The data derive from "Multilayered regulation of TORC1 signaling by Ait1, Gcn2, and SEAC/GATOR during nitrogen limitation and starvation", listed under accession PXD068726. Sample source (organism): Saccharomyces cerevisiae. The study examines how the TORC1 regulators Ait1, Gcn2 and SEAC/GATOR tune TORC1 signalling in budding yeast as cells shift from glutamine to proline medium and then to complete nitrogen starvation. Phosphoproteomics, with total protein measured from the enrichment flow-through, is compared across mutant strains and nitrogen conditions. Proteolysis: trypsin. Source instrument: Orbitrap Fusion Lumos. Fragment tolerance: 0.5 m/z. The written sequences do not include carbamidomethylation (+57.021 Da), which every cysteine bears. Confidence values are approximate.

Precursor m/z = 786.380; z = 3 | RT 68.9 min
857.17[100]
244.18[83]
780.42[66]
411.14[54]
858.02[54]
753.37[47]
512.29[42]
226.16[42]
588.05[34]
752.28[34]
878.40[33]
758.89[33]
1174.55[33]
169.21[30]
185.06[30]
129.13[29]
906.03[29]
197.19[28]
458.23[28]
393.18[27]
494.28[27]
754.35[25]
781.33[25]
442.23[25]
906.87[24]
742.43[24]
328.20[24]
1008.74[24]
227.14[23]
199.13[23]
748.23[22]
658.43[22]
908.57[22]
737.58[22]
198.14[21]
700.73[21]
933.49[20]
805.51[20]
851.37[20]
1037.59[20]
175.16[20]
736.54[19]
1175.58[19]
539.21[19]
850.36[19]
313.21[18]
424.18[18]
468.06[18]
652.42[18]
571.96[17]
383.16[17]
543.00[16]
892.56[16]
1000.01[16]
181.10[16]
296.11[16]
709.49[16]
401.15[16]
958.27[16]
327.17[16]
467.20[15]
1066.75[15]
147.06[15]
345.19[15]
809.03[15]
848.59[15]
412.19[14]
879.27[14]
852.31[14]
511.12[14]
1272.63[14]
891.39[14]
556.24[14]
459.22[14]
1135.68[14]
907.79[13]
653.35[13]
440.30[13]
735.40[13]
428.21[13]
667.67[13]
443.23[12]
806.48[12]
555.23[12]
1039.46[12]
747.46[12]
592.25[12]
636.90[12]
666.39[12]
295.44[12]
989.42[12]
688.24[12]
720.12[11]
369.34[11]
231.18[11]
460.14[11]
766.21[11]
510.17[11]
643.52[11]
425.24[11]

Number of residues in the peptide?
Its length is 20 residues.

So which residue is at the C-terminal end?
Lysine, symbol K.

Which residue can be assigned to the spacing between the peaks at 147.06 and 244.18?
The spacing of 97.12 matches proline (P), whose residue mass is 97.05.

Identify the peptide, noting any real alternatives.
QDTTTPVVDKHEQPQIES[Phospho]PK
How sure: 99%
Competing matches: none

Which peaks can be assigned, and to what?
y1-H2O (129.13), y1 (147.06), y2-H2O (226.16), y2 (244.18), y3-H3PO4 (313.21), b3-H2O or y5++ (327.17), b3 (345.19), y3-H2O (393.18), y3 (411.14), y3 13C (412.19), b4-H2O (428.21), y4-H3PO4 (442.23), y5-H3PO4 (555.23), y10-H3PO4++ (588.05), y10++ (636.90), y12-H3PO4++ (709.49), precursor-H3PO4+++ (753.37), y6 (781.33), y15-H3PO4++ or y14++ (857.17), y7 (878.40), y7 13C (879.27), y15++ (906.03), y8-H3PO4 (908.57), y8-NH3 (989.42), b18-H3PO4++ or y18-H3PO4++ (1008.74), y9-H3PO4 (1037.59), y10-H3PO4 (1174.55), y10-H3PO4 13C (1175.58), y10 (1272.63)

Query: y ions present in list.
y1, y2, y3, y6, y7, y10 and y15.